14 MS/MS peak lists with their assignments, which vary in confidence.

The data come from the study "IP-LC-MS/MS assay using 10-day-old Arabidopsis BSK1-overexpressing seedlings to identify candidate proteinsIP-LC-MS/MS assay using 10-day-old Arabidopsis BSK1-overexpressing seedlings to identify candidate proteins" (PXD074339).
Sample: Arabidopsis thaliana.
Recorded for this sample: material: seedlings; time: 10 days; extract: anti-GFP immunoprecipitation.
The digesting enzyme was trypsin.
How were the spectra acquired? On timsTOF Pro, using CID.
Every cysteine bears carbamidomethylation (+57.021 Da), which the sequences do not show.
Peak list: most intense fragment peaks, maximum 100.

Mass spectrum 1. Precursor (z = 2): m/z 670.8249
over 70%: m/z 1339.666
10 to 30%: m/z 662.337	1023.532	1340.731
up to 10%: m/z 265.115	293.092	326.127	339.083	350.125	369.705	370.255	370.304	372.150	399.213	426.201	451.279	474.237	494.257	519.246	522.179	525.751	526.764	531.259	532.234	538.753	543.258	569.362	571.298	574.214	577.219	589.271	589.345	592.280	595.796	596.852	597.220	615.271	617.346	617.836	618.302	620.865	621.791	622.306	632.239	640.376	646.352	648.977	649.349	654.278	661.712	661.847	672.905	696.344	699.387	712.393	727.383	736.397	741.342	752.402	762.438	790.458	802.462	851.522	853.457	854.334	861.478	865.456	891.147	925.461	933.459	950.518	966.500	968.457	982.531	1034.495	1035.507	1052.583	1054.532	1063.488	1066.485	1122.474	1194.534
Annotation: no ion series assigned
Putative peptide: unidentified

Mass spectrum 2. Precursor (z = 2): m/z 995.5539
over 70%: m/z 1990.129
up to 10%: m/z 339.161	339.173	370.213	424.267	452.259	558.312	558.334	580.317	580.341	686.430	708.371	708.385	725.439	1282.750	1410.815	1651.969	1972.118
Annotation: no ion series assigned
Putative peptide: no confident match

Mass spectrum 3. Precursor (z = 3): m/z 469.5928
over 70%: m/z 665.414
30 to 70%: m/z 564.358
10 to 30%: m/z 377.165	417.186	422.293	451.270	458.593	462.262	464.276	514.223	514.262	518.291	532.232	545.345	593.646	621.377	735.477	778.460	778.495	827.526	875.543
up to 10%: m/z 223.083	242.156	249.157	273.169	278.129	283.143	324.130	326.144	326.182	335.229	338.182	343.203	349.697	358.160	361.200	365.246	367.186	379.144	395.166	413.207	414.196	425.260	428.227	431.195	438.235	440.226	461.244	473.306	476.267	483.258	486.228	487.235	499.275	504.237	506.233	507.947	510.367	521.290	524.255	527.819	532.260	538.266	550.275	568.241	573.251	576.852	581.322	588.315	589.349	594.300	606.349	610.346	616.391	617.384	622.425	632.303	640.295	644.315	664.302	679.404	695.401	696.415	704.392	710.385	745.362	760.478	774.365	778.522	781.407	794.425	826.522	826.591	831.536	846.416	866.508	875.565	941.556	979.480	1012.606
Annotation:
b3 324.130
y2 338.182
b4-H2O 377.165
b4 395.166
b8-H2O++ 413.207
y3 451.270
a5 504.237
b5-H2O 514.223
b5 532.232
y4 564.358
y5 665.414
y6-H2O 760.478
y6 778.495
y7 875.543
y8 1012.606
Putative peptide: EGHAHPLTLLYR (99%)

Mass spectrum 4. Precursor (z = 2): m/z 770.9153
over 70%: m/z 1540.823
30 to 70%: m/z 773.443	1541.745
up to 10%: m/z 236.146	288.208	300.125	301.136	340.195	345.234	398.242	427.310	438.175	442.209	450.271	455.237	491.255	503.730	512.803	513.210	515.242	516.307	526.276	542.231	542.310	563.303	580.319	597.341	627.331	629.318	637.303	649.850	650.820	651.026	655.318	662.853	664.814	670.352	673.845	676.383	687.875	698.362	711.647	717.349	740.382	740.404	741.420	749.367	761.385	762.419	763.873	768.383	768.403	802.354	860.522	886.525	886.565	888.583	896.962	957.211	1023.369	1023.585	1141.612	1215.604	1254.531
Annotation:
y4 563.303
y10-H2O++ 597.341
b6-H2O 637.303
y11++ 649.850
b6 655.318
y5 676.383
a7 740.404
precursor-NH3++ 762.419
b7 768.383
y6 773.443
y7 886.525
y8 1023.585
b10 1141.612
precursor 1540.823
Putative peptide: LESTSHLPIYPQR (99%)

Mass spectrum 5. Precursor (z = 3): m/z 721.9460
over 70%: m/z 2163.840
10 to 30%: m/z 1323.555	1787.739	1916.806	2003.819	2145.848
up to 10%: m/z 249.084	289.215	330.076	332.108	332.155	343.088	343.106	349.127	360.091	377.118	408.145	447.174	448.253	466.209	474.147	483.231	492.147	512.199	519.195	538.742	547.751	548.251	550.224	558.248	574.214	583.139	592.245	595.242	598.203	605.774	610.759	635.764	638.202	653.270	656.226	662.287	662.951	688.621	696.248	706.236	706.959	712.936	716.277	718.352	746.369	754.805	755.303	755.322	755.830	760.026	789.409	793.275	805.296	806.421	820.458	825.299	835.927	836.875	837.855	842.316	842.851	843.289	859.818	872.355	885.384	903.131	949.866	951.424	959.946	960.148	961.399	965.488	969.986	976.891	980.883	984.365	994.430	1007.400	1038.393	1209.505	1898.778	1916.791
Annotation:
a3 349.127
b3 377.118
int(EDY) 408.145
y7++ 483.231
b4 492.147
y8-H2O++ 538.742
y8++ 547.751
y8++ 13C 548.251
y10-H2O++ 653.270
y10++ 662.287
precursor-NH3+++ 716.277
y11++ 755.322
y11++ 13C 755.830
y13-H2O++ 885.384
y9 1209.505
y10 1323.555
y13 1787.739
y14-H2O 1898.778
y14 1916.791
y15 2003.819
precursor 2163.840
Putative peptide: CSEDYWNDECNKDCLR (90%)

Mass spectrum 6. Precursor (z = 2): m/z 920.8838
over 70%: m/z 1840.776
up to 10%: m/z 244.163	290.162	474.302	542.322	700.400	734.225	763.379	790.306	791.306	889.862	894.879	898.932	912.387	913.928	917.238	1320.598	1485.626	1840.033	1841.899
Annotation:
y2 244.163
y7 763.379
b13-H2O++ 790.306
Putative peptide: [Gln->pyro-Glu]-QMICCCNKMDATTPK (60%)

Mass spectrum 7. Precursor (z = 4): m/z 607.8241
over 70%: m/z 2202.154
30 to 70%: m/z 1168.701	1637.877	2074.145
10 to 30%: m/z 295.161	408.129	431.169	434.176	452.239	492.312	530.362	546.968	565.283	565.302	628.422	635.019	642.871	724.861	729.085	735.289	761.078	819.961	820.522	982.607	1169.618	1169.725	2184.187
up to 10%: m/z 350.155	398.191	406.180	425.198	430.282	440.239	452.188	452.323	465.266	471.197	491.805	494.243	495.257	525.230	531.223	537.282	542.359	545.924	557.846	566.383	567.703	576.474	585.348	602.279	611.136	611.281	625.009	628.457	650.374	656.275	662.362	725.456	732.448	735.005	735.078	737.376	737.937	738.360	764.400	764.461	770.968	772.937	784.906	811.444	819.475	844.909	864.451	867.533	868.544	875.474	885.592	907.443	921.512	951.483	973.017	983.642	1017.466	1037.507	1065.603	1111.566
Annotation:
y4 430.282
y9++ 491.805
y6 628.422
int(PQEDW) 656.275
y8-H2O 867.533
y8-NH3 868.544
y17++ 973.017
y9 982.607
y10 1168.701
y14 1637.877
y20 2202.154
Putative peptide: LIEGAGHLPQEDWPEKVVAALR (90%)

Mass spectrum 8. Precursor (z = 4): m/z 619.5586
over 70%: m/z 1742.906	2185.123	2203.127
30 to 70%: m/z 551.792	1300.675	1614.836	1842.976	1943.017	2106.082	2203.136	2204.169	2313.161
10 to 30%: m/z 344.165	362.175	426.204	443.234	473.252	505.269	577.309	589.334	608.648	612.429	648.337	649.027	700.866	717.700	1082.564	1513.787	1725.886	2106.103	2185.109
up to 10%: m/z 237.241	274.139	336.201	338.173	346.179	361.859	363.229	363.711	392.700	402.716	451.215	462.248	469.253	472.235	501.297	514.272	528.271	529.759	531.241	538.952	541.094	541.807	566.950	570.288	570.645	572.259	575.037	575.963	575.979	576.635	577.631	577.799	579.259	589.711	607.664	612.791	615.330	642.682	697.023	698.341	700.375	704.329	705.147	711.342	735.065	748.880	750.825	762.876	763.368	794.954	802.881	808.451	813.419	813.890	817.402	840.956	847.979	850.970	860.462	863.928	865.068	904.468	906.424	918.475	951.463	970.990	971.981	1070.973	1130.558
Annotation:
int(QTN) 344.165
int(PYT) 362.175
int(VQTN) 443.234
y8++ 473.252
y13+++ 505.269
y14+++ 538.952
y10++ 577.309
y17+++ 648.337
y12++ 700.375
y13-NH3++ 748.880
y9 1082.564
y11 1300.675
y13 1513.787
y14 1614.836
y15-NH3 1725.886
y15 1742.906
y17 1943.017
y18 2106.082
y19-H2O 2185.109
y19 2203.127
y20-H2O 2313.161
Putative peptide: SGQPYTVQTNVFAHGKGDREQR (90%)

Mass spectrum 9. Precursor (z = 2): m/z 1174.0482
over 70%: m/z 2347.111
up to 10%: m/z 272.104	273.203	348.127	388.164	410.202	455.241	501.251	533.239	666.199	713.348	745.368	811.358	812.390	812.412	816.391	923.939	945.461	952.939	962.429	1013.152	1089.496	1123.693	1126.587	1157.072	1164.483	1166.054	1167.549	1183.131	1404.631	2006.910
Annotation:
b5 501.251
b7 713.348
y7 745.368
b8 812.390
y8 816.391
y17++ 923.939
y13-NH3 1404.631
y18 2006.910
precursor 2347.111
Putative peptide: GLGLCPDVNFTEVEAGDDSVPR (60%)

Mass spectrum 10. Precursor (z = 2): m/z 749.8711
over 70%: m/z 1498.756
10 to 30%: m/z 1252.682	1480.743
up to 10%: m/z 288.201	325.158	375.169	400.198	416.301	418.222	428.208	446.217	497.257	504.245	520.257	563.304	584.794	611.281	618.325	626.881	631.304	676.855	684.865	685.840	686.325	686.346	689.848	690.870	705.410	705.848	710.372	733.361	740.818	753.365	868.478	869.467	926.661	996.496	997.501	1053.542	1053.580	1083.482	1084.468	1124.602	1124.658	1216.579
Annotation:
b3 375.169
y3 416.301
b4-H2O 428.208
b4 446.217
y11-NH3++ 618.325
y8 996.496
y9 1053.542
y11 1252.682
Putative peptide: MDKAGQYSSDLRK (90%)

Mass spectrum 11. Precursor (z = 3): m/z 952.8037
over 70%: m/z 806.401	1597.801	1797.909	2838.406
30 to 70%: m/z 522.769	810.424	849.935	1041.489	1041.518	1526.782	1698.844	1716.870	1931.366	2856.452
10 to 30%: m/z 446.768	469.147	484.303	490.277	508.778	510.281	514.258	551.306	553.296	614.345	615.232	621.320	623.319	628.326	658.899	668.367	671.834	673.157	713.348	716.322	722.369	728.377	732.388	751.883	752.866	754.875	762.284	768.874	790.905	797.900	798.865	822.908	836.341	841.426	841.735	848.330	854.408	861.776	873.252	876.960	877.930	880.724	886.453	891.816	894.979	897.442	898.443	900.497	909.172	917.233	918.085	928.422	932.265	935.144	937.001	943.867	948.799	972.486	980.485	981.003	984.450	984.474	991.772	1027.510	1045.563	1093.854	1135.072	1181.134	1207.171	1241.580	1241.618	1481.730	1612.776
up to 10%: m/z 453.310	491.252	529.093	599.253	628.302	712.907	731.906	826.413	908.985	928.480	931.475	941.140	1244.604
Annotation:
b9-NH3++ 514.258
b9++ 522.769
b12++ 671.834
b13-H2O++ 713.348
y17++ 806.401
y18-H2O++ 854.408
y9 897.442
precursor-CH4SO+++ 931.475
b19++ 980.485
y10 984.450
b9-NH3 1027.510
y11 1041.489
y13 1241.580
b15-H2O 1597.801
b16-H2O 1698.844
b17-H2O 1797.909
Putative peptide: RITAM[Oxidation]NNNISNPTTATVGSSSSSSISSR (90%)

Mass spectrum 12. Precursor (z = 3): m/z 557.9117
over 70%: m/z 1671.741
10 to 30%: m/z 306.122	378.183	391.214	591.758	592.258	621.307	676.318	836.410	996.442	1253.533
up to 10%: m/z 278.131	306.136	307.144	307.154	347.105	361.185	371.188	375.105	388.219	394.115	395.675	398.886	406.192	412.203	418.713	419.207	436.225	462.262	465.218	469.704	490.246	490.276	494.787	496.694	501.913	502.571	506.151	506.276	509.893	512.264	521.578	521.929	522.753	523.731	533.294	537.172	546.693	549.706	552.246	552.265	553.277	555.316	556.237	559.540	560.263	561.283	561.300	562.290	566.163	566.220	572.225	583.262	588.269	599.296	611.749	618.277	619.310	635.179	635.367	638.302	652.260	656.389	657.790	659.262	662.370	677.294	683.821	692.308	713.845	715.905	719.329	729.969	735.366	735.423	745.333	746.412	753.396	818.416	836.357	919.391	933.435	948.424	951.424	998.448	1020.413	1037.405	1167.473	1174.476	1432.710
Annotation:
a3 278.131
b3 306.122
y2 307.144
int(ADC) 347.105
y3 378.183
a4 391.214
b4 419.207
b5 490.246
y4 506.276
precursor-NH3+++ 552.246
y9++ 556.237
b6 561.283
y10++ 591.758
y11-H2O++ 618.277
y5 621.307
b7 676.318
y12++ 683.821
y6 735.366
b8 836.357
y7 836.410
b9-H2O 919.391
y8 996.442
y11 1253.533
precursor 1671.741
Putative peptide: [Gln->pyro-Glu]-QGHLAADCTNDKACK (99%)

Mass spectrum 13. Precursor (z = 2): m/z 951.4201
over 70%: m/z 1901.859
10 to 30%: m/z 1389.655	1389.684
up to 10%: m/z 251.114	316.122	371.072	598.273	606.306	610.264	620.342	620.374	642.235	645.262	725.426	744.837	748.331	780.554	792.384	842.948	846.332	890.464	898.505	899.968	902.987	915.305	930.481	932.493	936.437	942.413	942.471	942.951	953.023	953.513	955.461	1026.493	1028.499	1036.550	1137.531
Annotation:
b5 610.264
y5 620.342
y7 792.384
precursor-H2O++ 942.413
y8 955.461
y9 1026.493
y10-H2O 1137.531
y12 1389.655
precursor 1901.859
Putative peptide: SYFDPHEAYGDSTKER (90%)

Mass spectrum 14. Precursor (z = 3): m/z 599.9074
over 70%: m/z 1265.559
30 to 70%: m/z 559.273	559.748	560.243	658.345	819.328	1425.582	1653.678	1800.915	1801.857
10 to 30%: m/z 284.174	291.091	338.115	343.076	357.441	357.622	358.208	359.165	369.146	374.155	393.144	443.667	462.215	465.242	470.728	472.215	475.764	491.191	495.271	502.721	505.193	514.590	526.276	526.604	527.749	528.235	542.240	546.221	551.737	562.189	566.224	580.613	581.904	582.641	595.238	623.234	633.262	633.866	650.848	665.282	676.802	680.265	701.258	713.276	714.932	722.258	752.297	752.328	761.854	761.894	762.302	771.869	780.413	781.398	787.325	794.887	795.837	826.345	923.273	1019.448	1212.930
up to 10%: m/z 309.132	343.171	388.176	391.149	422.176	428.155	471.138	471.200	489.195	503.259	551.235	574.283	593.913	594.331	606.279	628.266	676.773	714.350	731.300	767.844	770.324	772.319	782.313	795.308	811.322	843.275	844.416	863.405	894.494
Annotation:
y9-CH4SO++ 470.728
y5-CH4SO 495.271
y9++ 502.721
y10-CH4SO++ 527.749
y5-NH3 542.240
y10-NH3++ 551.235
y5 559.273
y10++ 559.748
precursor-H2O+++ 593.913
y6 658.345
b7 680.265
y13++ 770.324
y8-CH4SO 780.413
y8 844.416
y11 1265.559
y12 1425.582
y15 1653.678
Putative peptide: GSGGNCFNCGEVGHM[Oxidation]AK (99%)